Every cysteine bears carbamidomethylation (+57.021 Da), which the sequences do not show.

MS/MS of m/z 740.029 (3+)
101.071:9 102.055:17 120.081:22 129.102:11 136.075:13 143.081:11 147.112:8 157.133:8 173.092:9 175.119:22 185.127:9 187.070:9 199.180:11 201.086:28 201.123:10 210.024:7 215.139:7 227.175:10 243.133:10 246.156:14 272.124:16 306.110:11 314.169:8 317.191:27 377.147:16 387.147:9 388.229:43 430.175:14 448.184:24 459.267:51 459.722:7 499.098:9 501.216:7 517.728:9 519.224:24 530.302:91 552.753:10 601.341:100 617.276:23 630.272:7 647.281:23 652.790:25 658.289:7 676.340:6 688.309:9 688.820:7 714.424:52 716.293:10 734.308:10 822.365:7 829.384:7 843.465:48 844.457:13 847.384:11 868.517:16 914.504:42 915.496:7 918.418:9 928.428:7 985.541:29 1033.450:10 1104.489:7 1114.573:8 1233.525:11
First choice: ASM(+15.99)AAAQSLADAEAAELAAAAAAR
P(correct): 0.99
Mods: oxidation on M3
Chemical formula: C90H152N28O35S
Explained intensity: 78%
Backbone bonds with an ion: 21 of 23
Explained peaks: 175.12 = y1, 246.16 = y2, 317.19 = y3, 388.23 = y4, 459.27 = y5, 530.30 = y6, 601.34 = y7, 714.42 = y8, 843.47 = y9, 914.50 = y10, 985.54 = y11, 1114.57 = y12, 306.11 = b3, 377.15 = b4, 448.18 = b5, 519.22 = b6, 647.28 = b7, 734.31 = b8, 847.38 = b9, 918.42 = b10, 1033.45 = b11, 1104.49 = b12, 1233.53 = b13, 430.18 = b5-H2O, 501.22 = b6-H2O, 716.29 = b8-H2O, 829.38 = b9-H2O, 143.08 = int. AA, 157.13 = int. LA-CO, 173.09 = int. AE-CO, 185.13 = int. LA, 187.07 = int. AD, 201.09 = int. AE, 201.12 = int. SL, 215.14 = int. EL-CO, 243.13 = int. EL, 272.12 = int. AEA, 314.17 = int. AEL, 387.15 = int. ADAE, 101.07 = immonium Q, 102.06 = immonium E

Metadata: Biological source: Marchantia polymorpha. Thalli with rhizoids ground, urea/DTT extraction, chloroform-methanol precipitation, trypsin digest; pooled library SCX StageTip fractionation; EASY-nLC 1200 C18 nanoLC, Q Exactive Plus, data-dependent Top15 HCD. Experimental condition: run type: fraction series; material: thallus with rhizoids; pooled conditions: Tak-1, Tak-2, Mpfer-1, Mpmri-1; extract: strong cation exchange fractionation; fraction: SCX fraction 6. The digestion used trypsin. Tandem mass spectra were obtained on Q Exactive Plus by means of HCD fragmentation.